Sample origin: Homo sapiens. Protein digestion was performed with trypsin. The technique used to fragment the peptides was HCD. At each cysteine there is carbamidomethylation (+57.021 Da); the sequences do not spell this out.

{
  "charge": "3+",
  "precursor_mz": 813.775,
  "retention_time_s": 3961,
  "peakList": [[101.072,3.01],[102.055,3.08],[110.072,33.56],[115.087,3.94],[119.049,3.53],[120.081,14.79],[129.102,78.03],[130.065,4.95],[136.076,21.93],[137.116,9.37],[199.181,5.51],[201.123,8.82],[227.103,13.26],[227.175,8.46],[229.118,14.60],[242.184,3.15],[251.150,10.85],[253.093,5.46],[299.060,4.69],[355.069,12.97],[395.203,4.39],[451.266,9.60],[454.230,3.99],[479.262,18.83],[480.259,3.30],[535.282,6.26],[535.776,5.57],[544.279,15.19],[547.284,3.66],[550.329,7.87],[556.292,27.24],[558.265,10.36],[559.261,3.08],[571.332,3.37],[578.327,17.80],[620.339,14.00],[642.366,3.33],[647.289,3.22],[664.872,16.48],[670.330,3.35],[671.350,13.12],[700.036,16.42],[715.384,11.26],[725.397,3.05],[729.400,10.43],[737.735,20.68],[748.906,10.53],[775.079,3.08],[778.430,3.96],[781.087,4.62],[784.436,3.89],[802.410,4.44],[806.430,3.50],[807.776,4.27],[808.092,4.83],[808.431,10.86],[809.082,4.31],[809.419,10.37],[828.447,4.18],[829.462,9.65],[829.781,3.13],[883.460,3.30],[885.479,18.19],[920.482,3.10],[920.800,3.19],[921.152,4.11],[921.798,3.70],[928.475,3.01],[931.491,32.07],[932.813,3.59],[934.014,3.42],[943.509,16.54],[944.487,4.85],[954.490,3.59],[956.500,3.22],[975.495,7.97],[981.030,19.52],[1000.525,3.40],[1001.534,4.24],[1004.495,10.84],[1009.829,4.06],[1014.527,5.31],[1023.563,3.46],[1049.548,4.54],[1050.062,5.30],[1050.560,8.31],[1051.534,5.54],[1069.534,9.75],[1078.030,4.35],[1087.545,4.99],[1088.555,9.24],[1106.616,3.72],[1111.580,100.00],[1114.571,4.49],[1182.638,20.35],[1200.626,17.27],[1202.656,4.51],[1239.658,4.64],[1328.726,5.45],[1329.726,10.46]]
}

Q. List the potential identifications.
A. VELHVHLDGSIKPETILYYGR
Chance of being right: 99%

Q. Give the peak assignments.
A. 102.055 [E immonium]; 110.072 [H immonium]; 136.076 [Y immonium]; 199.181 [int(IL-CO)]; 201.123 [a2]; 227.103 [int(PE)]; 227.175 [int(IL)]; 229.118 [b2]; 242.184 [int(IK)]; 251.150 [int(LH)]; 395.203 [y3]; 451.266 [a4]; 479.262 [b4]; 535.282 [b10-H2O^2]; 544.279 [b10^2]; 547.284 [y9-H2O^2]; 556.292 [y9^2]; 558.265 [y4]; 578.327 [b5]; 620.339 [y10^2]; 664.872 [b12^2]; 671.350 [y5]; 700.036 [y18^3]; 715.384 [b6]; 737.735 [y19^3]; 748.906 [y13^2]; 784.436 [y6]; 806.430 [y14^2]; 807.776 [parent-H2O^3]; 808.092 [parent-NH3^3]; 808.431 [parent-NH3^3 iso1]; 828.447 [b15^2]; 885.479 [y7]; 931.491 [y16^2]; 943.509 [b8]; 981.030 [y17^2]; 1000.525 [b9]; 1001.534 [b9 iso1]; 1014.527 [y8]; 1049.548 [y18^2]; 1069.534 [b10-H2O]; 1087.545 [b10]; 1111.580 [y9]; 1182.638 [b11-H2O]; 1200.626 [b11]; 1239.658 [y10]; 1328.726 [b12]